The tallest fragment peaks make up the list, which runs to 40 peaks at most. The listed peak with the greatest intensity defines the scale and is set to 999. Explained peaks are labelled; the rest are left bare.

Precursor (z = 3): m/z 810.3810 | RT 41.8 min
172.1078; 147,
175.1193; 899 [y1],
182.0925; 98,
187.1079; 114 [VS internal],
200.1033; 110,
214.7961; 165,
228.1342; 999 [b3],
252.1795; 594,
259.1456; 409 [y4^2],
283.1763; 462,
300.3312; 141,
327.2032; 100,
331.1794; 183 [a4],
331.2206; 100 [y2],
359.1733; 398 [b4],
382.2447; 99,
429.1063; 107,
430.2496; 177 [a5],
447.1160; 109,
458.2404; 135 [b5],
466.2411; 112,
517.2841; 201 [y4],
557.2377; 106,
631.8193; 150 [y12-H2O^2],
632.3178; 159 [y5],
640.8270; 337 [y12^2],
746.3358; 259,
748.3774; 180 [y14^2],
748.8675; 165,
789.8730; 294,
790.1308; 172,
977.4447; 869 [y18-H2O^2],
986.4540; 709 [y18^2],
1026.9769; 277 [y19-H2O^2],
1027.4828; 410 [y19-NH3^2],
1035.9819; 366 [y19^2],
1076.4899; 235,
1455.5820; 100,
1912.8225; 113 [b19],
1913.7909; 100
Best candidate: GGLMVSEMESQPPSRGPGDGERR
Est. probability: 0.90
Mods: none
Mass error: -0.5 ppm
Intensity explained: 66%
Cleavages seen: 9 of 22
Neutral mass: 2428.121 Da
Order taken from the database: G1-L3, S6-E9, S10-Q11, P12-G18, G20-E21

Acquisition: Organism: Mus musculus. Conditions of this sample: material: nuclear extract; extract: GFP-trap immunoprecipitate. For digestion, trypsin was used. The measurements used Q Exactive HF-X as the mass spectrometer and HCD for fragmentation.